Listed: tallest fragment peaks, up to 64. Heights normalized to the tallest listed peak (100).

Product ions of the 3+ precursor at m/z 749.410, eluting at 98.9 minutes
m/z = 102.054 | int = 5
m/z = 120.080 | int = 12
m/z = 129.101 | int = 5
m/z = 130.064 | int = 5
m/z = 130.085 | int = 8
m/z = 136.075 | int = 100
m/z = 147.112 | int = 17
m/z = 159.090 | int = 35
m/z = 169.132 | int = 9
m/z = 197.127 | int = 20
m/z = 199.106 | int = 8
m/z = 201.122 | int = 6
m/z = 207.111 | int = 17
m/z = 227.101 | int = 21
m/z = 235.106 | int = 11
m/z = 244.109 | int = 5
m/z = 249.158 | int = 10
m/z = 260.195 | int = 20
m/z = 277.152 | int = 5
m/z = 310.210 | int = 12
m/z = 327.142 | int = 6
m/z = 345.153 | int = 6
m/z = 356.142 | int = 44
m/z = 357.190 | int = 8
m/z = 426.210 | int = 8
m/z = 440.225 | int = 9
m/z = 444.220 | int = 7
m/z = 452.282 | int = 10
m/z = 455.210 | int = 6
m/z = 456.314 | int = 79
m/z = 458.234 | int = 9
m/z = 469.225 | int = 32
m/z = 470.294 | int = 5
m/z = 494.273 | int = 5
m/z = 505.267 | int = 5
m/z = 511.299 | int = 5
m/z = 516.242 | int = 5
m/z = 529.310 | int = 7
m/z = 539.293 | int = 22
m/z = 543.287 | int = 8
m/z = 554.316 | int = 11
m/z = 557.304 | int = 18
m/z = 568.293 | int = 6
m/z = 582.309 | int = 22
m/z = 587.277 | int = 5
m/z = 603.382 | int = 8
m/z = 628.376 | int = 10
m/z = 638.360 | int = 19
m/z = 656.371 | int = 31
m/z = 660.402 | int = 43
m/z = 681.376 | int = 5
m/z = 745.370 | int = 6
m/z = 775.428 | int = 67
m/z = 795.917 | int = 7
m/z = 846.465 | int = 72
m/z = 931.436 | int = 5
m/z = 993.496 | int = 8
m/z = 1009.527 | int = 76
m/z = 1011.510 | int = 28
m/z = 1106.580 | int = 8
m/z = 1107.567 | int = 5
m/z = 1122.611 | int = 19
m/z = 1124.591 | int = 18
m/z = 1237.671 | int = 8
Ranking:
1. LGWTVVPEELLYADGFPVIK [very strong, 99%]
Modifications: none | Elemental formula: C109H164N22O29 | Calculated mass: 2245.2035 Da | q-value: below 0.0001 | Organism: Marchantia polymorpha | Neutral mass: 2245.208 Da | Order taken from the database: L1-W3, P7-E9, P17-V18
Ion assignments:
102.054  imm E
120.080  imm F
129.101  y1-H2O+
130.085  y1-NH3+
136.075  imm Y
147.112  y1+
159.090  imm W
169.132  internal VP-CO
197.127  internal VP
199.106  internal PE-CO
201.122  internal TV
207.111  internal YA-CO
227.101  internal PE
235.106  internal YA
249.158  internal LY-CO
260.195  y2+
277.152  internal LY
310.210  internal PVI
327.142  internal GWT-H2O
345.153  internal GWT
356.142  internal PEE
357.190  b3+
440.225  b4-H2O+
444.220  internal GWTV
455.210  internal VPEE
456.314  y4+
458.234  b4+
469.225  internal PEEL
505.267  y9++
529.310  a5+
539.293  b5-H2O+
557.304  b5+
582.309  internal PEELL
603.382  y5+
628.376  a6+
638.360  b6-H2O+
656.371  b6+
660.402  y6+
745.370  internal PEELLY
775.428  y7+
795.917  y14++
846.465  y8+
993.496  b9-H2O+
1009.527  y9+
1011.510  b9+
1106.580  b10-H2O+
1122.611  y10+
1124.591  b10+
1237.671  b11+

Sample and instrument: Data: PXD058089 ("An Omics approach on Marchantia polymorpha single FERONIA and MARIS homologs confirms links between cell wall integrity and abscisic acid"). This sample is of Marchantia polymorpha origin. Recorded for this sample: run type: fraction series; material: thallus with rhizoids; pooled conditions: Tak-1, Tak-2, Mpfer-1, Mpmri-1; extract: strong cation exchange fractionation; fraction: SCX fraction 8. The sample was digested using trypsin. Precursors were fragmented using HCD; instrument: Q Exactive Plus.